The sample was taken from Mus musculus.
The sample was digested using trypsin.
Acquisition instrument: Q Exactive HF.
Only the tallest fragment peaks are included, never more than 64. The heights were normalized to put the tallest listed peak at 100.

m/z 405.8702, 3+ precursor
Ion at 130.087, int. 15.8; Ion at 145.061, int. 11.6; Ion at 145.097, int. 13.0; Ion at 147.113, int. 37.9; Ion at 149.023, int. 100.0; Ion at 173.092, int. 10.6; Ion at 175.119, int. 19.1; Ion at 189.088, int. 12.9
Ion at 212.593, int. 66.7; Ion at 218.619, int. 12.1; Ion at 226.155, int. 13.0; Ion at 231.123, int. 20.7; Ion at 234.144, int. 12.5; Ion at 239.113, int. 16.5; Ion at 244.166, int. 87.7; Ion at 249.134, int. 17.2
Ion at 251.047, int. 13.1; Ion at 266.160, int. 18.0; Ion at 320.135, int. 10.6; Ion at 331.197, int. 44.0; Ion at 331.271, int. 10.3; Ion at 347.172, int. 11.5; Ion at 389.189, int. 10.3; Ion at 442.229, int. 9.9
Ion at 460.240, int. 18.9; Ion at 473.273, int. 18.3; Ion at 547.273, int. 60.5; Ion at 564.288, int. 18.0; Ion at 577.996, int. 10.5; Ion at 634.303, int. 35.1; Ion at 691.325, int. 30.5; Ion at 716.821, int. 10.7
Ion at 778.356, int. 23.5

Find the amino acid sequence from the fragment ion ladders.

Converting the precursor at m/z 405.8702 (3+) to neutral mass gives 1214.589 Da.

y series, reading in from the C-terminus, initial value water plus a proton (19.018):
y1 147.113: +128.095 = K
y2 244.166: +97.053 = P
y3 331.197: +87.031 = S
y4 460.240: +129.043 = E
y5 547.273: +87.033 = S
y6 634.303: +87.030 = S
y7 691.325: +57.022 = G
y8 778.356: +87.031 = S
MH+ exceeds the last y ion by 437.24, corresponding to a gap that this step does not resolve

So far the sequence reads [437.24]SGSSESPK, with masses in place of the unread parts.

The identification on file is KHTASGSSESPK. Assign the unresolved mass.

437.24: KHTA, 437.239 by calculation
Calculated mass 1214.589 Da; observed 1214.589 Da.

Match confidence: confident
Ions assigned: 130.087 y_1-NH3, 145.061 int. SG, 145.097 int. TA-CO, 147.113 y_1, 173.092 int. TA, 226.155 y_2-H2O, 239.113 int. HT, 244.166 y_2, 249.134 b_2-NH3, 266.160 b_2, 331.197 y_3, 442.229 y_4-H2O, 460.240 y_4, 547.273 y_5, 564.288 b_6-H2O, 634.303 y_6, 691.325 y_7, 778.356 y_8